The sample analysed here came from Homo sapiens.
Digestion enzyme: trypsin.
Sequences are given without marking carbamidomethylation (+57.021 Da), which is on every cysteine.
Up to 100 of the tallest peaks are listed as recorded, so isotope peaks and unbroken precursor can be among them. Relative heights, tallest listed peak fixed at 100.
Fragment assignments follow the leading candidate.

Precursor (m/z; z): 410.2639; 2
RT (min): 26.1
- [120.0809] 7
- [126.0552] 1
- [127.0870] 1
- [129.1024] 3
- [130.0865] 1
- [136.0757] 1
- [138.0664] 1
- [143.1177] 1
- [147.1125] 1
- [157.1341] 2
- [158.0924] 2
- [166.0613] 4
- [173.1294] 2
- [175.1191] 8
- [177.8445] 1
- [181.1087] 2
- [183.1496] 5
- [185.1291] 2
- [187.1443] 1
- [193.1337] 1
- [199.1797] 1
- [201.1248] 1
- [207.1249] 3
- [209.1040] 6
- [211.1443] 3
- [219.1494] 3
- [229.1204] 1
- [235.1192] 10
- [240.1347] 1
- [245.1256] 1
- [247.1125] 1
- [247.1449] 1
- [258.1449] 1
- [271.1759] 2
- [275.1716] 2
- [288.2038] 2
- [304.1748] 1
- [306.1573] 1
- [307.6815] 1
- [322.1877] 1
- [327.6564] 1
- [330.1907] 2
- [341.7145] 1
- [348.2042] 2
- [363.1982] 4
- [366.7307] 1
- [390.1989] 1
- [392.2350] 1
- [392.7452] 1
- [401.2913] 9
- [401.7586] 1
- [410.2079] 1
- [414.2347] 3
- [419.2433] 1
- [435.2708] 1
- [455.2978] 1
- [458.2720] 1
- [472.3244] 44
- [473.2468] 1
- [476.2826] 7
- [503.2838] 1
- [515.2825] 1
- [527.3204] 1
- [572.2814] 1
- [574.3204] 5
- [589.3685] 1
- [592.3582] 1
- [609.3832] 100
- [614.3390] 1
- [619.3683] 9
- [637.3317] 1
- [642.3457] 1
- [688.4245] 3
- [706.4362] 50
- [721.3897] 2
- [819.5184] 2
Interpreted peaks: 175.1191 = y1 +R, 288.2038 = y2 +L, 401.2913 = y3 +I, 472.3244 = y4 +A, 609.3832 = y5 +H, 706.4362 = y6 +P, 211.1443 = b2 +LP, 348.2042 = b3 +H, 419.2433 = b4 +A, 158.0924 = y1-NH3, 271.1759 = y2-NH3, 455.2978 = y4-NH3, 592.3582 = y5-NH3, 193.1337 = b2-H2O, 330.1907 = b3-H2O, 183.1496 = a2, 819.5184 = precursor, 157.1341 = internal AI-CO, 181.1087 = internal HA-CO, 185.1291 = internal AI, 207.1249 = internal PH-CO, 209.1040 = internal HA, 235.1192 = internal PH, 306.1573 = internal PHA, 322.1877 = internal HAI, 435.2708 = internal HAIL
Best candidate: LPHAILR (high, 99%)
Modified residues: none; Molecular formula: C38H66N12O8; Theoretical neutral mass: 818.5127 Da; Error: +0.7 ppm; Share of listed intensity explained: 75%; Cleavages seen: 6 of 6; Observed mass: 818.513 Da; Order not shown by the fragments: none